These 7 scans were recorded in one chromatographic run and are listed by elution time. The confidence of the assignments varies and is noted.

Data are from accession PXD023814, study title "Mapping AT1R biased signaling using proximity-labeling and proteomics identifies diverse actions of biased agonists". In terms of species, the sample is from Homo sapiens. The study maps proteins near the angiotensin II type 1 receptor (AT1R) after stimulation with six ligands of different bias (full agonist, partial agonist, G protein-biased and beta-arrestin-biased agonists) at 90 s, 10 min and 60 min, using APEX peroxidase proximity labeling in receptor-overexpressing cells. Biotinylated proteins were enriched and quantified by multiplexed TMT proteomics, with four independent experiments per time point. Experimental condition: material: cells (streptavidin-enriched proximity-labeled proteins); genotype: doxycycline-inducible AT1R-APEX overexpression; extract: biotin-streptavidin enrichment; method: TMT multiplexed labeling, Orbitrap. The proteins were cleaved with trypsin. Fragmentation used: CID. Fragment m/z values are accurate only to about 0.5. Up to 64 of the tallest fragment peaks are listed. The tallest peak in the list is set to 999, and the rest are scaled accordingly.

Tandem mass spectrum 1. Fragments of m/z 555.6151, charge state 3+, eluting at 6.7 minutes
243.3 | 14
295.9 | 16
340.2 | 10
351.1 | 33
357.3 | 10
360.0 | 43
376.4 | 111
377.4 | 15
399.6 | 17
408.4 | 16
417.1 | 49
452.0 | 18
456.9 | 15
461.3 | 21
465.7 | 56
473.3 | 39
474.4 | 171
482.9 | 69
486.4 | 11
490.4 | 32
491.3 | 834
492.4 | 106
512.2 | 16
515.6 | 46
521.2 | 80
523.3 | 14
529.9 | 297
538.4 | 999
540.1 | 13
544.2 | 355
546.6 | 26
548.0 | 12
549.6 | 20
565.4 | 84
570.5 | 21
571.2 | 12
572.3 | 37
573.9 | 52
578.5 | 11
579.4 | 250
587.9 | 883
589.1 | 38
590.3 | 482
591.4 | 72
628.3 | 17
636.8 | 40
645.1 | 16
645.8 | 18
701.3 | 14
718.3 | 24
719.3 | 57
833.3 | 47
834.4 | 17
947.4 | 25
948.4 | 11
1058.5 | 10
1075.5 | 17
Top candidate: (tmt)-C(cam)AEENNQVDK(tmt)
Estimated confidence: 0.99
Annotation: y1 at 376.4, y2 at 491.3, b2 at 461.3, b4 at 719.3, b5 at 833.3, b6 at 947.4, b8++ at 587.9, y2-H2O at 473.3, y7++ or b7++ at 538.4, y3 or b3 at 590.3, precursor-H2O+++ at 549.6, y1 13C at 377.4, y2 13C at 492.4, b5 13C at 834.4, b6 13C at 948.4

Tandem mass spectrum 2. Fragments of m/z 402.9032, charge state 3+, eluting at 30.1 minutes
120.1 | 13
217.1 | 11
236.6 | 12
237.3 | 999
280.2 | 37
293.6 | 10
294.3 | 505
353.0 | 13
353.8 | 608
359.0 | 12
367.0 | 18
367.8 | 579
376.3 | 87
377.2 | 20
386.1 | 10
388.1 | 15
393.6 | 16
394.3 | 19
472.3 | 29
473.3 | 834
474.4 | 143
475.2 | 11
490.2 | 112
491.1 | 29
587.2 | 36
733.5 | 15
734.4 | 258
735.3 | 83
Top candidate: (tmt)-GADLMNK(tmt)
Estimated confidence: 0.30
Other contenders: (tmt)-QDLMGGK(tmt) (0.30); none of these (0.40)
The evidence is split between these peptides.
Annotation for the first candidate: y1 at 376.3, y2 at 490.2, y4 at 734.4, y4++ at 367.8, b3 at 473.3, b3++ at 237.3, y2-H2O at 472.3, y1 13C at 377.2, b3 13C at 474.4, y2 13C at 491.1, y4 13C at 735.3

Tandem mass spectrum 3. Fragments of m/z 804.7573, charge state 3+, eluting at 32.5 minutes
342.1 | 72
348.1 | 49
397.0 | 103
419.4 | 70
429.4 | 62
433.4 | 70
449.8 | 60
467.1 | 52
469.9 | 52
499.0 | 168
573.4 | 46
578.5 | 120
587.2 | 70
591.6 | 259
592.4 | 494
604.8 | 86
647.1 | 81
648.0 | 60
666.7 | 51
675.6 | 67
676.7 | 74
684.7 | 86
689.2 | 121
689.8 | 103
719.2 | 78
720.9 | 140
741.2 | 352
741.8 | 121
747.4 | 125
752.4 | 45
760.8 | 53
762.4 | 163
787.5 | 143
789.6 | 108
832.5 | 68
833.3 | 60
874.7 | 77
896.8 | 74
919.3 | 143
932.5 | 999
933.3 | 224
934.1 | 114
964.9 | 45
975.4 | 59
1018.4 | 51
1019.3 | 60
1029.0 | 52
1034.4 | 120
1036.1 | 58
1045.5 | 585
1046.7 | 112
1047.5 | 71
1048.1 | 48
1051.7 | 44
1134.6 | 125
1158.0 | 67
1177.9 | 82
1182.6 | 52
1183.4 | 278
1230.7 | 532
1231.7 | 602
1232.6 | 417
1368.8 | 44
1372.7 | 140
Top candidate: (tmt)-EQTTQDIHPVDLSATSVSVR
Estimated confidence: 0.90
Annotation: y7 at 719.2, y9 at 919.3, y10 at 1034.4, y12 at 1230.7, y13++ at 684.7, y14++ at 741.2, b4 at 689.2, b6 at 932.5, b7 at 1045.5, b8 at 1182.6, b8++ at 591.6, b10++ at 689.8, b11++ at 747.4

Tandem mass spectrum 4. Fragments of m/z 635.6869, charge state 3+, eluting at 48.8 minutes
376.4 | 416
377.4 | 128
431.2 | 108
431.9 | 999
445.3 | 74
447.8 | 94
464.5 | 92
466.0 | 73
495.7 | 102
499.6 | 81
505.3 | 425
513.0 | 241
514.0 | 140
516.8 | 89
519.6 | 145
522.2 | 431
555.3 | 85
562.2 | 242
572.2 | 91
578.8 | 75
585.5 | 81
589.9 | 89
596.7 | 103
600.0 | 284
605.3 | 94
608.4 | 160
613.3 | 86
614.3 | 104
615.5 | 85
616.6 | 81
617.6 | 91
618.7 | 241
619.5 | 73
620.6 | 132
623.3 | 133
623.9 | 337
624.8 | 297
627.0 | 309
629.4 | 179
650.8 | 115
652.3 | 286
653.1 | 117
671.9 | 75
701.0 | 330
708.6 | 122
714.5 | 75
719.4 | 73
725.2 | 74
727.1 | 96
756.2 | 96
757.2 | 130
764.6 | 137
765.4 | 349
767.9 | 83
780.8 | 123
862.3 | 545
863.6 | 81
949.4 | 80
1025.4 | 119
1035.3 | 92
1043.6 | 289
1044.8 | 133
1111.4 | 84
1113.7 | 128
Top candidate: (tmt)-IGNVNDNSPLFEK(tmt)
Estimated confidence: 0.99
Annotation: y1 at 376.4, y2 at 505.3, y3 at 652.3, y4 at 765.4, y5 at 862.3, y5++ at 431.9, y6 at 949.4, y8++ at 589.9, b4 at 613.3, b8 at 1043.6, b8++ at 522.2, b10++ at 627.0, b11++ at 701.0, y1 13C at 377.4

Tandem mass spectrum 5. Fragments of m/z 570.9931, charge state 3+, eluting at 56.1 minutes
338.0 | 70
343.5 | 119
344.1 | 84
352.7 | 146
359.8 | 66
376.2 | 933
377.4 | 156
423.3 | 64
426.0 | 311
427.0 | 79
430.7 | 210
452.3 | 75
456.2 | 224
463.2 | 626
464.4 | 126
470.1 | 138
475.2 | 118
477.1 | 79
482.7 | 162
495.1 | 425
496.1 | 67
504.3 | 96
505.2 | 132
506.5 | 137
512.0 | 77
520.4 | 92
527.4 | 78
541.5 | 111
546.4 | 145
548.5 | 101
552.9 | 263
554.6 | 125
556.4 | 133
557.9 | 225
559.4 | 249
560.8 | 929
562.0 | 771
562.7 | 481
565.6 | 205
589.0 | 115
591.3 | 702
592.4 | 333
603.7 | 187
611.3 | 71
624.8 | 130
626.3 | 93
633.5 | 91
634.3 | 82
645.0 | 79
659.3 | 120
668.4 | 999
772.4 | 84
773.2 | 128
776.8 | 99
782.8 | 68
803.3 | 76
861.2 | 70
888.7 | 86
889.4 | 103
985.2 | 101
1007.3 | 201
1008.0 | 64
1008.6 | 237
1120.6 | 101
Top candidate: (tmt)-DISDISFIQSK(tmt)
Estimated confidence: 0.99
Annotation: y1 at 376.2, y2 at 463.2, y3 at 591.3, y4++ at 352.7, y5++ at 426.0, y6++ at 470.1, b5 at 773.2, b6++ at 430.7, b7 at 1007.3, b7++ at 504.3, b8 at 1120.6, b8++ at 560.8, b9++ at 624.8, b10++ at 668.4, b7-H2O++ at 495.1, b10-H2O++ at 659.3, y1 13C at 377.4, y3 13C at 592.4

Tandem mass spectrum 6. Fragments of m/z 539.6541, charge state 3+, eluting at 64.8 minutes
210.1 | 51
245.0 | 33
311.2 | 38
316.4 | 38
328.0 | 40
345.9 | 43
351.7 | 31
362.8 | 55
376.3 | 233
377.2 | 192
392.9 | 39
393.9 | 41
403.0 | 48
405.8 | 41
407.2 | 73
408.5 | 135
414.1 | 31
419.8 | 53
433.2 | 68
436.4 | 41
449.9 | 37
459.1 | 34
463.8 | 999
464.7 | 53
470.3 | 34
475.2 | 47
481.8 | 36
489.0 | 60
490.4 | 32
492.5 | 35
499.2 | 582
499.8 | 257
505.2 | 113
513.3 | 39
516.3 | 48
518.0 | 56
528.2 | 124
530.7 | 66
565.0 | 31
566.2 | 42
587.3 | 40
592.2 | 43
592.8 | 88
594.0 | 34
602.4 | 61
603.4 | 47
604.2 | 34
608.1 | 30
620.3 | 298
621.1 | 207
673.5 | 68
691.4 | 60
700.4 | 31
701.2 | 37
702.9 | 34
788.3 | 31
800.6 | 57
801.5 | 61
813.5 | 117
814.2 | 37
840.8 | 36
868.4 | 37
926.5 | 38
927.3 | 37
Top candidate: (tmt)-EDILLLADEK(tmt)
Estimated confidence: 0.99
Annotation: y1 at 376.3, y2 at 505.2, y3 at 620.3, y4 at 691.4, b3 at 587.3, b4 at 700.4, b5 at 813.5, b6 at 926.5, b6++ at 463.8, b7++ at 499.2

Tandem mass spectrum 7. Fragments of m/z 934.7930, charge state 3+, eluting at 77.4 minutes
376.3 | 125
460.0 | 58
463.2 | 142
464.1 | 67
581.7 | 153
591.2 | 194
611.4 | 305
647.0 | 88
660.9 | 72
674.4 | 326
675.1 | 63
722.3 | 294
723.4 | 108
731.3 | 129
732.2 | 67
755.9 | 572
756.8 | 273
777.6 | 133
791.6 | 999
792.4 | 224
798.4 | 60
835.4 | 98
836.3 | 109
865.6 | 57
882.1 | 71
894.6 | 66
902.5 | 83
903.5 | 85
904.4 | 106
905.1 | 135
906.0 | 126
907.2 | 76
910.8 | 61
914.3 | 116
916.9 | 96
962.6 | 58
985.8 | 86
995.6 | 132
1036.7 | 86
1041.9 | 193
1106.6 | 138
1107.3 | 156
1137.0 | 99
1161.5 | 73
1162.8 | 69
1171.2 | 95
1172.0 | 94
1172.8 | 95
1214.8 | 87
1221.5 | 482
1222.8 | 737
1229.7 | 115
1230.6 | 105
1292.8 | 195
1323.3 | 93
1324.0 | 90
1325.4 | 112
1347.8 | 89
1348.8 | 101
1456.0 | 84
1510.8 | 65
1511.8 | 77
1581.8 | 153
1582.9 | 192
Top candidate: (tmt)-DDRDSPVFWYAPEC(cam)LMQSK(tmt)
Estimated confidence: 0.99
Annotation: y1 at 376.3, y2 at 463.2, y3 at 591.2, y4 at 722.3, y5 at 835.4, y6 at 995.6, y8 at 1221.5, y8++ at 611.4, y9++ at 647.0, y15++ at 1036.7, y17++ at 1172.0, y18++ at 1229.7, b2 at 460.0, b4 at 731.3, b8 at 1161.5, b9++ at 674.4, b10 at 1510.8, b10++ at 755.9, b11 at 1581.8, b11++ at 791.6, b13++ at 904.4, b16++ or y7-H2O at 1106.6, y4 13C at 723.4, b4 13C at 732.2